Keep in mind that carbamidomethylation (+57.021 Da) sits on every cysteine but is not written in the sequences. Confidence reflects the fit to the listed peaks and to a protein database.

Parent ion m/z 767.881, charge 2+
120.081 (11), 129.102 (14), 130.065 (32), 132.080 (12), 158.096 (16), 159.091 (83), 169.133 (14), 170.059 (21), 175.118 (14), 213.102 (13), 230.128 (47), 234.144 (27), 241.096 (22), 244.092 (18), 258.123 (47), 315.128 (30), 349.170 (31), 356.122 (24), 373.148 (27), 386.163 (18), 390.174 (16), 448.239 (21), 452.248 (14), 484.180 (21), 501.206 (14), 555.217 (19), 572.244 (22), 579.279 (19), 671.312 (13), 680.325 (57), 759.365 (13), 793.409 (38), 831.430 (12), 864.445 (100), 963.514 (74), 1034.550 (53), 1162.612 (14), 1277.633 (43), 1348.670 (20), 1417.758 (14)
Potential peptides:
1) WADQAVAITMVDSK, probability 0.99
Mods: none; Elemental formula: C67H107N17O22S; Monoisotopic mass: 1533.7497 Da; Intensity explained: 79%; Bond coverage: 12 of 13; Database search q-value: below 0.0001; Precursor neutral mass: 1533.747 Da
Assigned peaks: y8 at 864.445; W immonium at 159.091; y9 at 963.514; y6 at 680.325; y10 at 1034.550; b2 at 258.123; a2 at 230.128; y12 at 1277.633; y7 at 793.409; y3 at 349.170; int ADQ at 315.128; y2 at 234.144; b3 at 373.148; b5 at 572.244; b4-NH3 at 484.180; y4 at 448.239; y13 at 1348.670; b5-NH3 at 555.217; y5 at 579.279; int DQ at 244.092; int ADQA at 386.163; y1-H2O at 129.102; b4 at 501.206; y11 at 1162.612; precursor-NH3++ at 759.365; b6 at 671.312

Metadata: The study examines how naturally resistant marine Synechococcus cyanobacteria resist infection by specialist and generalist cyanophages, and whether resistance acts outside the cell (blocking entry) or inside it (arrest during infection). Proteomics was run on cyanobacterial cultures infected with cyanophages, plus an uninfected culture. Experimental condition: organism: Synechococcus; treatment: cyanophage infection. Cleavage enzyme: trypsin. Tandem mass spectra were obtained on Q Exactive by means of HCD fragmentation.